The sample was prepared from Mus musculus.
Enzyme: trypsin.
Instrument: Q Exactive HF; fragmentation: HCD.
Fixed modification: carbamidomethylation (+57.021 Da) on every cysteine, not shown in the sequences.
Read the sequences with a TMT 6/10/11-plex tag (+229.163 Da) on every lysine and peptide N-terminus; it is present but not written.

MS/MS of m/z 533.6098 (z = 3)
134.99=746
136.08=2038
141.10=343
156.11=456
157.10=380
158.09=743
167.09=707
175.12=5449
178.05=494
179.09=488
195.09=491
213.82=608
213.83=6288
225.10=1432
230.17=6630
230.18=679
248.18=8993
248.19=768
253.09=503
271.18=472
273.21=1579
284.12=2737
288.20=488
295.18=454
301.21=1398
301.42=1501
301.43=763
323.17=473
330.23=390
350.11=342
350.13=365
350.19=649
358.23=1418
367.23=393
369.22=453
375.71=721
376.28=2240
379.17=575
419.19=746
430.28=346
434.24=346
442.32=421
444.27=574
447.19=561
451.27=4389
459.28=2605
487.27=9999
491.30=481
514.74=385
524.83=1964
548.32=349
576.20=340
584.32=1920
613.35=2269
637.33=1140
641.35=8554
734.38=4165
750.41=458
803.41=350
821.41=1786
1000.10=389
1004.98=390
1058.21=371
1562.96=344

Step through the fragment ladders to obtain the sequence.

The precursor at m/z 533.6098 with charge 3+ has a neutral mass of 1597.808 Da.

For the y series, read from the C-terminus and start from water plus a proton (19.018):
y1 175.12: +156.10 = R
y2 288.20: +113.08 = L/I
y3 451.27: +163.07 = Y
y ion 637.33: +186.06 = tentatively W, or A + D, or E + G, order unknown
y ion 734.38: +97.05 = P
y ion 821.41: +87.03 = S
Mass difference, last y ion to MH+: 777.40 = a gap of unknown composition

Reading the b ions from the N-terminus, with a proton (1.007) as the start:
b1 301.21: +300.20 = A with the terminal +229.16
b2 358.23: +57.02 = G
b3 487.27: +129.04 = E
b4 584.32: +97.05 = P
b5 641.35: +57.03 = G

Joining the ladders at b 641.35 and y 821.41: 137.06 = H

Putting the steps together: AGEPGHSP[gap 186.06]YLR. This is not a full sequence. Mass does not tell L from I, so L stands for either.

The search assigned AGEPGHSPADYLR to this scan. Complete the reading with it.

AD weighs 186.064, for the gap of 186.06.
Peptide mass: 1597.805 Da (calculated).

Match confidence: 0.99
Peak identities:
487.27 → b3
641.35 → b5
230.17 → intact tag
175.12 → y1
451.27 → y3
734.38 → y6
284.12 → internal GEP
459.28 → a3
613.35 → a5
136.08 → Imm-Y
584.32 → b4
821.41 → y7
273.21 → a1
225.10 → internal HS
358.23 → b2
301.21 → b1
637.33 → y5
158.09 → y1-NH3
167.09 → internal GH-CO
379.17 → internal PGHS
447.19 → internal PADY
195.09 → internal GH
288.20 → y2
271.18 → y2-NH3
330.23 → a2
350.13 → internal ADY
803.41 → y7-H2O
434.24 → y3-NH3